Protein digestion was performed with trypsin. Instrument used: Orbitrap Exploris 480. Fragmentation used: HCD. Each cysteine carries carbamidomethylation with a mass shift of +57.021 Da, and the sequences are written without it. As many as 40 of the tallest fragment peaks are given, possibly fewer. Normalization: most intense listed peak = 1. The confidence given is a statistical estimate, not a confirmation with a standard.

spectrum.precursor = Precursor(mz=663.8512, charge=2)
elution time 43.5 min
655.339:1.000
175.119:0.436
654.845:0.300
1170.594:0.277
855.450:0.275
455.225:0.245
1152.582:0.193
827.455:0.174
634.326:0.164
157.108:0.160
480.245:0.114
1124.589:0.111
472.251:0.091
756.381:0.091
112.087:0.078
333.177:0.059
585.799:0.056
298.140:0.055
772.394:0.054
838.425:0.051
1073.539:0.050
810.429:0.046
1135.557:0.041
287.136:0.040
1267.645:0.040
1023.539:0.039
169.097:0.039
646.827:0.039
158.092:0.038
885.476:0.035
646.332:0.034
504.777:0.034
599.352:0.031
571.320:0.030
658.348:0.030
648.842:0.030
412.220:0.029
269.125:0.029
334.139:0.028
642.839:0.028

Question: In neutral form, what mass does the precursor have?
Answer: The expression (m/z − 1.00728) × 2 evaluates to 1325.688 Da.

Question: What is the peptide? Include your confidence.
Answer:
1. RPGMINSVPAER: confident

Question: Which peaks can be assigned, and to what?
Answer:
- 655.339: parent-NH3²⁺
- 175.119: y1
- 654.845: parent-H2O²⁺
- 1170.594: y11
- 855.450: b8
- 455.225: y4-NH3
- 1152.582: b11
- 827.455: a8
- 157.108: y1-H2O
- 1124.589: a11
- 472.251: y4
- 756.381: b7
- 112.087: immonium R-NH3
- 585.799: y11²⁺
- 298.140: int. PAE
- 772.394: y7
- 838.425: b8-NH3
- 1073.539: y10
- 1135.557: b11-NH3
- 287.136: y2-NH3
- 1023.539: b10
- 169.097: int. PA
- 158.092: y1-NH3
- 885.476: y8
- 571.320: y5
- 658.348: y6

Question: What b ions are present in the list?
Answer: b7, b8, b10 and b11.